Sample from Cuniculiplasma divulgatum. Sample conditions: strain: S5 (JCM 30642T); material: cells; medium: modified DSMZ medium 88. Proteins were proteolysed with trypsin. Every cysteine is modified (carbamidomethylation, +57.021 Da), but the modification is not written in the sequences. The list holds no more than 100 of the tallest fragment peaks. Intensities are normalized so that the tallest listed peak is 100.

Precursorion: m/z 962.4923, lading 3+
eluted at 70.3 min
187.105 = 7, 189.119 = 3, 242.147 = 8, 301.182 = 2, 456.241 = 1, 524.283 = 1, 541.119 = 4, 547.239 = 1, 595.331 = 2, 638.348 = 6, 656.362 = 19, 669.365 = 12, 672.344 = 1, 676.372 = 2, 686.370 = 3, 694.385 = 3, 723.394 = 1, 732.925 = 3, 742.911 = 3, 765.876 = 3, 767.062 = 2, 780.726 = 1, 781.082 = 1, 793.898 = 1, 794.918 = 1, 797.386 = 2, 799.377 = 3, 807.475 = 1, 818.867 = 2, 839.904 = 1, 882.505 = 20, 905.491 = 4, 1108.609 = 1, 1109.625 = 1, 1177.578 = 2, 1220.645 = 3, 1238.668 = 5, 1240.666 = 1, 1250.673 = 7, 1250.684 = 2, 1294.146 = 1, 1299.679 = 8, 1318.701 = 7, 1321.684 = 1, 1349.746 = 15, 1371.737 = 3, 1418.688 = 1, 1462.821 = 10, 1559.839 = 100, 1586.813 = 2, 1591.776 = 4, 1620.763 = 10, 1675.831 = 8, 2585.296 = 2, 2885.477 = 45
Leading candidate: LMYSGPGAGLHEIFIPAVQQGSSIMPGK [0.60] / other [0.40]
Peak labels: 187.105 [y2-17] | 301.182 [y3] | 524.283 [internal PAVQQ] | 793.898 [b15(2+)] | 1299.679 [y13] | 1559.839 [y15] | 1586.813 [b15] | 2585.296 [b25] | 2885.477 [precursor]